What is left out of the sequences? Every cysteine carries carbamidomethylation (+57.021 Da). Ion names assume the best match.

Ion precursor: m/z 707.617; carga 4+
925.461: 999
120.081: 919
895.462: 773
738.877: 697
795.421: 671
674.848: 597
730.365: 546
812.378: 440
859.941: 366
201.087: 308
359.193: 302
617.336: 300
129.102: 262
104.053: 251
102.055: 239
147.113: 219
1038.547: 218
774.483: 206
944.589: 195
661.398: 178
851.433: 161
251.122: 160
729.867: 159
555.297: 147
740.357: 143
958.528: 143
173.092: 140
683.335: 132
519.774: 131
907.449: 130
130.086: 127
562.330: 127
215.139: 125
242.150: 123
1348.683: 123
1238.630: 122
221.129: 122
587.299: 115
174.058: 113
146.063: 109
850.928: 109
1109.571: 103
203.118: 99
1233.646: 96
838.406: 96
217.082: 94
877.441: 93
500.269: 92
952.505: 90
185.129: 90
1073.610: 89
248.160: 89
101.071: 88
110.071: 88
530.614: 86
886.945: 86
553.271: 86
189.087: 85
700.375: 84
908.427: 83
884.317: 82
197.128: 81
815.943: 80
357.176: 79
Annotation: 925.46 = b8, 895.46 = y16++, 738.88 = y13++, 795.42 = y14++, 674.85 = y12++, 730.37 = y13-NH3++, 812.38 = b7, 859.94 = y15++, 201.09 = internal AE, 617.34 = y11++, 129.10 = y1-H2O, 102.06 = imm. E, 147.11 = y1, 1038.55 = b9, 774.48 = y7, 944.59 = y9, 661.40 = y6, 851.43 = y15-NH3++, 729.87 = y13-H2O++, 555.30 = b10++, 173.09 = internal AT, 683.34 = b6, 519.77 = b9++, 907.45 = b8-H2O, 130.09 = y1-NH3, 562.33 = y5, 242.15 = internal LQ, 1348.68 = y12, 1238.63 = b11, 850.93 = y15-H2O++, 500.27 = internal KEEL, 185.13 = internal IA, 248.16 = y2, 101.07 = imm. Q, 530.61 = y14+++, 886.95 = y16-NH3++, 908.43 = b8-NH3, 357.18 = internal LQD
ID: (-17.03)-QNLSKEELIAELQDCEGLIVRSATK - 99%
PTMs: cyclisation to pyroglutamate on the N-terminus
Monoisotopic mass: 2826.4433 Da
Organism: Homo sapiens
Residues the ladder does not order: Q1-E6, C15-E16, G17-L18, R21-A23

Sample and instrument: The sample analysed here came from Homo sapiens. Digestion: trypsin. Ions fragmented via HCD.